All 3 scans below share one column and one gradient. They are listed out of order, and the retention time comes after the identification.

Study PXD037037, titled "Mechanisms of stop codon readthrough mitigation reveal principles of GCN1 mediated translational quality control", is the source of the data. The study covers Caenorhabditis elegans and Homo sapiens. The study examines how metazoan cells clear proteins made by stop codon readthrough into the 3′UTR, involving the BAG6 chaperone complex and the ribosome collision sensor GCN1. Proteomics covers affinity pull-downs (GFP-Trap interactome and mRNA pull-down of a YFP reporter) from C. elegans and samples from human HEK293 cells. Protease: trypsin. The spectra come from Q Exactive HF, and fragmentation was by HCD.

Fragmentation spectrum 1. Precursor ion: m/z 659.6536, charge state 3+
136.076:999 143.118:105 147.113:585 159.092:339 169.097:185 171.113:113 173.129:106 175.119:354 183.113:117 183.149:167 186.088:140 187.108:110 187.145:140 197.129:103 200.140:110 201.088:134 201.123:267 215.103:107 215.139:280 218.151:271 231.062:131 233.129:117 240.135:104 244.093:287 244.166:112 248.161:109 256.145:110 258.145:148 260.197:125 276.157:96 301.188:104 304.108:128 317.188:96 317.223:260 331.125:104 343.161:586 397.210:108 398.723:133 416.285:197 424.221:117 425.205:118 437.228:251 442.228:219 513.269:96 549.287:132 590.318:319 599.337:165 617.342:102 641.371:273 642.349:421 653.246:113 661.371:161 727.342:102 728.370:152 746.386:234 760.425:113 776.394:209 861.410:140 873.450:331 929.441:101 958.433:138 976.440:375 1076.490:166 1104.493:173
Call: EIRFAEN[Deamidated]DQPWSENIK - 0.99
Fragment assignments:
mz,ion
147.11,y1
159.09,immonium W
215.14,a2
260.20,y2
331.13,internal SEN
437.23,y7++
590.32,y5
599.34,b5-H2O
617.34,b5
727.34,internal PWSENI
728.37,b6-H2O
746.39,b6
776.39,y6
861.41,b7
873.45,y7
958.43,b8-H2O
976.44,b8
1104.49,b9
tR = 107.2 min

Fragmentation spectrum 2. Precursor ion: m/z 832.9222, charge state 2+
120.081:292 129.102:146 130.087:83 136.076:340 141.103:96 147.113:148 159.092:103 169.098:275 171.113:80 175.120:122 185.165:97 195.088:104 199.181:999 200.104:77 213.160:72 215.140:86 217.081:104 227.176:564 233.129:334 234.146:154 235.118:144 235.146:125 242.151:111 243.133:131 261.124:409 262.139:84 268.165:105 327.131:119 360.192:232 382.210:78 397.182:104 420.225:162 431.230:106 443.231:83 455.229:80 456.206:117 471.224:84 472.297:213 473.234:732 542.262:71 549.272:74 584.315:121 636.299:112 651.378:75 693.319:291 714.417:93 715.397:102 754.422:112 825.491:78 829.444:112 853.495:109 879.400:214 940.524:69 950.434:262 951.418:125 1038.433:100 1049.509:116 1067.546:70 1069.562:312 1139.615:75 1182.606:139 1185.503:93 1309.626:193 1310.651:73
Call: IIEPYVAWGYPNN[Deamidated]K - 0.98
Fragment assignments:
mz,ion
129.10,y1-H2O
130.09,y1-NH3
136.08,immonium Y
147.11,y1
159.09,immonium W
171.11,internal VA
199.18,a2
215.14,internal IE-CO
227.18,b2
233.13,internal PY-CO
243.13,internal IE
261.12,internal PY
262.14,y2
327.13,internal PNN[Deamidated]
360.19,internal PYV
431.23,internal PYVA
456.21,y4-NH3
473.23,y4
636.30,y5
693.32,y6
715.40,b6
879.40,y7
950.43,y8
1049.51,y9
1309.63,y11
tR = 130.8 min

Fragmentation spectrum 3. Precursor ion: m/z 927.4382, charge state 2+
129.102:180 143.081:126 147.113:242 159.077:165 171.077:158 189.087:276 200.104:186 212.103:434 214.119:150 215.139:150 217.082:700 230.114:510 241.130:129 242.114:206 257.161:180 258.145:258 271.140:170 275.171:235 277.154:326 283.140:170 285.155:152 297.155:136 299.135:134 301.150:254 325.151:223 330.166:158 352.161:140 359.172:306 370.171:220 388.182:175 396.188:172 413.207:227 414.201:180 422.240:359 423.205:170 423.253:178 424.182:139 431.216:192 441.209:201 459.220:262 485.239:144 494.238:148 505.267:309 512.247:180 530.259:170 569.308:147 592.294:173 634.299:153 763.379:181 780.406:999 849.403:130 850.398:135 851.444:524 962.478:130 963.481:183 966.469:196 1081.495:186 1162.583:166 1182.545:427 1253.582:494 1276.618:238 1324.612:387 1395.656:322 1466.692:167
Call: ASTQAAAATDDAPNFFQK - 0.99
Fragment assignments:
mz,ion
129.10,y1-H2O
143.08,internal AA
147.11,y1
159.08,b2
171.08,internal ST-H2O
189.09,internal ST
200.10,internal QA
212.10,internal PN
214.12,internal AAA
217.08,internal TD
230.11,internal TQ
242.11,b3-H2O
257.16,y2-H2O
258.15,y2-NH3
271.14,internal QAA
275.17,y2
283.14,internal APN
285.16,internal AAAA
301.15,internal TQA
359.17,internal PNF
370.17,b4-H2O
388.18,b4
422.24,y3
423.21,internal FFQ
441.21,b5-H2O
459.22,b5
512.25,b6-H2O
530.26,b6
569.31,y4
634.30,internal PNFFQ
763.38,y6-NH3
780.41,y6
851.44,y7
966.47,y8
1081.50,y9
1182.55,y10
1253.58,y11
1324.61,y12
1395.66,y13
1466.69,y14
tR = 94.7 min